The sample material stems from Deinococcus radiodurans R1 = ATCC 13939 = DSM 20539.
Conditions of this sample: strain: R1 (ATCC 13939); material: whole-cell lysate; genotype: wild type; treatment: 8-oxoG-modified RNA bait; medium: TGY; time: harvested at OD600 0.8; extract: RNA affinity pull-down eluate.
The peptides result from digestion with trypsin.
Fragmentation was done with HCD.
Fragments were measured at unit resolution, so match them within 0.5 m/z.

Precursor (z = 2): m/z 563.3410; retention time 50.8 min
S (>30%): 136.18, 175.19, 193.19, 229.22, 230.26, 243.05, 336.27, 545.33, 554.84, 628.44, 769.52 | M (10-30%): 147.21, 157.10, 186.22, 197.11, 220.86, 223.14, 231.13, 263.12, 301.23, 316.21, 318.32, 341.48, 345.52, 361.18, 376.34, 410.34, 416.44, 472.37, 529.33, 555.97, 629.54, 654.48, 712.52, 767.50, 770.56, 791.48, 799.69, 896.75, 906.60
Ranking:
- RGLTPEILAR, probability 98%
Precursor error: +0.8 ppm; Matched intensity: 17%; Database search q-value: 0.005; Protein: Nucleoside diphosphate kinase (ndk, Q9RRJ1); Protein's organism: Deinococcus radiodurans; Precursor neutral mass: 1124.667 Da; Order not fixed by the main ion series: R1-L3, T4-P5, L8-A9
Peak annotations:
mz,ion
175.19,y1+
472.37,y4+
301.23,y5++
799.69,y7+
654.48,b6+
767.50,b7+
157.10,y1-H2O+
197.11,b2-NH3+
410.34,b4-H2O+
186.22,a2+